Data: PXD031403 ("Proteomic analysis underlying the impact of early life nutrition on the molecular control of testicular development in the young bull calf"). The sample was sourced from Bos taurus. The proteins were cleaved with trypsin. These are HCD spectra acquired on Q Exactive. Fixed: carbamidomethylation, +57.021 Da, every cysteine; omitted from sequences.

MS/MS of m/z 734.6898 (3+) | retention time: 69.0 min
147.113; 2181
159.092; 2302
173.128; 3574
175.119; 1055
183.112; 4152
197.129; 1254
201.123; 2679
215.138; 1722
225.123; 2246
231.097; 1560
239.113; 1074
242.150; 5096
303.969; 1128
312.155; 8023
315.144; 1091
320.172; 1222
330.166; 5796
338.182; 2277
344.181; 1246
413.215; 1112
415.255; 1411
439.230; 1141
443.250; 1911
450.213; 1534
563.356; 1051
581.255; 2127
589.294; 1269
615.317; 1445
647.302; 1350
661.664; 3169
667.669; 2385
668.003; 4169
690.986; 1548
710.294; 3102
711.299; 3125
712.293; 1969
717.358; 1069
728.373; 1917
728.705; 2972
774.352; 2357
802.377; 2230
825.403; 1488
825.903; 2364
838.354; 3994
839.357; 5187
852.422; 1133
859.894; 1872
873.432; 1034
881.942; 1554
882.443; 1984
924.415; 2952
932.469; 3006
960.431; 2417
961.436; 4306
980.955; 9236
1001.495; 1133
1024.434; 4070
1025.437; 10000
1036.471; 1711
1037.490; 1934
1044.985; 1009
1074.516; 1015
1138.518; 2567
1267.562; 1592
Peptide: IQLEDWNGRTSTADYASFK
Est. probability: 90%
Elemental formula: C97H144N26O33
Calculated monoisotopic mass: 2201.0389 Da
Bond coverage: 7 of 18
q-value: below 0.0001
Protein match: Fibrinogen gamma-B chain (FGG, P12799)
Precursor neutral mass: 2201.048 Da
Fragment annotation: y_1 = 147.113 | imm(W) = 159.092 | b_2-17 = 225.123 | b_2 = 242.150 | y_5 = 615.317 | y_14^2+ = 802.377 | y_15^2+ = 859.894 | y_16^2+ = 924.415 | y_17^2+ = 980.955 | y_18-17^2+ = 1036.471 | y_18^2+ = 1044.985
Another precursor seems to contribute: VTEIWQEMM(ox)QR [z=2] - y_1 = 175.119 | b_2 = 201.123 | b_3 = 330.166 | b_4 = 443.250 | y_3 = 450.213 | y_4 = 581.255 | y_5 = 710.294 | y_6 = 838.354 | y_7 = 1024.434